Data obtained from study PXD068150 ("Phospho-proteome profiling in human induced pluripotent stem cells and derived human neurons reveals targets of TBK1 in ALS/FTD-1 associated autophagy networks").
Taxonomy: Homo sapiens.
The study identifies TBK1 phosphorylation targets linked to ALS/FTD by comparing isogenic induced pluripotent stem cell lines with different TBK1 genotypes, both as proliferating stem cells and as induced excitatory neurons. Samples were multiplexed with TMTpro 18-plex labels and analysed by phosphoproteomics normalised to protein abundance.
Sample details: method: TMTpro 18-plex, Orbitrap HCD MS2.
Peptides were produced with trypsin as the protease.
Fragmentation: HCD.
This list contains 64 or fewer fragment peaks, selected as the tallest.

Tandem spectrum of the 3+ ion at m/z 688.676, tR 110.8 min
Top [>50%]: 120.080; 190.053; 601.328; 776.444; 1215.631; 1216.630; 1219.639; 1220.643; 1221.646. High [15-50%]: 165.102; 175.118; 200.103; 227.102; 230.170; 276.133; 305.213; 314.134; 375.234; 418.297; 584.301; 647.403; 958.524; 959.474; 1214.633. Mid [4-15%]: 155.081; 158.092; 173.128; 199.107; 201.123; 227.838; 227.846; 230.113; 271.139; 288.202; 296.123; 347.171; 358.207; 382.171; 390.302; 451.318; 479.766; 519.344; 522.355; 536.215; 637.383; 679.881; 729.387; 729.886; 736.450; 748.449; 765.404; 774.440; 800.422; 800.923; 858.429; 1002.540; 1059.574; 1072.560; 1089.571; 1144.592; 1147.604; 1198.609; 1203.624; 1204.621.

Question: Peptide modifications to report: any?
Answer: Yes. To report: acetylation on the N-terminus, oxidation on M1 and a TMTpro tag on K17.

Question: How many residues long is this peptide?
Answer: 17 residues long.

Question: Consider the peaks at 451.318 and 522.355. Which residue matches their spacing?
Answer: Subtraction gives 71.037, which matches the residue mass of alanine (A) (71.037).

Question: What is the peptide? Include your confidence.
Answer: {"[Acetyl]-M[Oxidation]FQAAGAAQATPSHDAK[TMTpro]": "secure, 99%"}

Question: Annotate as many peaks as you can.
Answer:
imm F: 120.080
b(1): 190.053
intact tag: 305.213
y(1): 451.318
y(6)^2+: 479.766
y(2): 522.355
b(4): 536.215
y(3): 637.383
y(12)^2+: 729.387
y(12)^2+ iso1: 729.886
y(4): 774.440
y(14)^2+: 800.422
y(14)^2+ iso1: 800.923
y(6): 958.524
y(7): 1059.574
Apparently also in the isolation window: [TMTpro]-LTQEPESIR, 2+, precursor 688.89. Ions: y(1) 175.118, y(2) 288.202, y(3) 375.234, b(2) 519.344, y(5) 601.328, b(3) 647.403, b(4) 776.444, y(7) 858.429, y(8) 959.474, b(6) 1002.540, b(7) 1089.571